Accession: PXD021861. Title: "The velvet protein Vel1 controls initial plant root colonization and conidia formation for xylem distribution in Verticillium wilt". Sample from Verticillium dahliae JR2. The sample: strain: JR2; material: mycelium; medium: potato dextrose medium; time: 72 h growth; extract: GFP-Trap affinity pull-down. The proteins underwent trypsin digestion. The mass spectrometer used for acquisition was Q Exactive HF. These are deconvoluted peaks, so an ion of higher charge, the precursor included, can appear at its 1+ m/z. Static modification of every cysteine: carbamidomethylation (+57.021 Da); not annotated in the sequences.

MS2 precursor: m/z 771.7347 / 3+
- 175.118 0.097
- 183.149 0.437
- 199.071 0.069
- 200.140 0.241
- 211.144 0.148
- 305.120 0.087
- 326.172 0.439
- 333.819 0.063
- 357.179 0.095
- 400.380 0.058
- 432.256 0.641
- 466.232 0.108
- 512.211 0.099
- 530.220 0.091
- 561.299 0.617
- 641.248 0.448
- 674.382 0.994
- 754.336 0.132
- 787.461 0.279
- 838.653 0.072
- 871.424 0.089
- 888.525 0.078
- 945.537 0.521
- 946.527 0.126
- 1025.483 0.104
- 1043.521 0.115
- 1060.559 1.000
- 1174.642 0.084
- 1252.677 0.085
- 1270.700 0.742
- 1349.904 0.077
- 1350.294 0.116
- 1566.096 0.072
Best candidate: ETGQNELVTAPLDGTILEGVTR
Conf.: confident, 99%
Monoisotopic mass: 2312.1860 Da; Error: -1.6 ppm; Intensity explained: 85%; Cleavages seen: 11 of 21; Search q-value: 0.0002; Protein match: Branched-chain-amino-acid aminotransferase (BJF96_g2961, A0A2J8DJJ2); Position in protein: 294-315
Ions assigned: 1060.559 is y10, 674.382 is y6, 1270.700 is y12, 432.256 is y4, 561.299 is y5, 945.537 is y9, 641.248 is b6-H2O, 326.172 is internal PLD, 183.149 is internal PL-CO, 787.461 is y7, 211.144 is internal PL, 754.336 is b7-H2O, 1025.483 is b10-H2O, 512.211 is b5-H2O, 175.118 is y1, 357.179 is internal NEL, 530.220 is b5, 871.424 is b8, 1252.677 is y12-H2O, 888.525 is y8